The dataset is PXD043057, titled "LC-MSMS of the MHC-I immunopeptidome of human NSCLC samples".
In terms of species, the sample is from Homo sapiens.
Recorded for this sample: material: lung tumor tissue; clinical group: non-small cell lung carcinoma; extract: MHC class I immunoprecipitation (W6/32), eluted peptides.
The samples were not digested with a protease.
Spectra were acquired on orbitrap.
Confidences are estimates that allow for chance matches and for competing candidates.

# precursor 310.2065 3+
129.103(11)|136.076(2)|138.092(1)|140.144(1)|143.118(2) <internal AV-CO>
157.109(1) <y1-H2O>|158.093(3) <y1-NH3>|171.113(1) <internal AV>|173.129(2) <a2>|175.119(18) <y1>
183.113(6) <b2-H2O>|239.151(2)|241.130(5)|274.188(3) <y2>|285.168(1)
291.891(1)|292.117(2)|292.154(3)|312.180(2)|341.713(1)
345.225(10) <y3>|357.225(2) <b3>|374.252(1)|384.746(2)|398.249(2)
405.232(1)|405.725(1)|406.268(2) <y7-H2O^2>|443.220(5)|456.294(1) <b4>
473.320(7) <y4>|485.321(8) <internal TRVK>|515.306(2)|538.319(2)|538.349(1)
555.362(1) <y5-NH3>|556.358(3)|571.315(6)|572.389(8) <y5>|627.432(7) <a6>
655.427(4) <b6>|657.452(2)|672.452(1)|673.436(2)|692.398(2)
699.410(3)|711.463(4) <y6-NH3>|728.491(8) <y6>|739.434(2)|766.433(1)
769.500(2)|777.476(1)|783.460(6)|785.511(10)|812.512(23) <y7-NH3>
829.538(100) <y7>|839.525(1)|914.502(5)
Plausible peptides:
  VTRVKAVR, probability 0.99
Modifications: none | Chemical formula: C40H77N15O10 | Calculated monoisotopic mass: 927.5978 Da | Mass error: -0.1 ppm | Share of listed intensity explained: 69% | Bonds covered: 7 of 7 | Protein match: Thioredoxin-interacting protein (TXNIP, Q9H3M7) | Position in protein: 38-45 | Species: Homo sapiens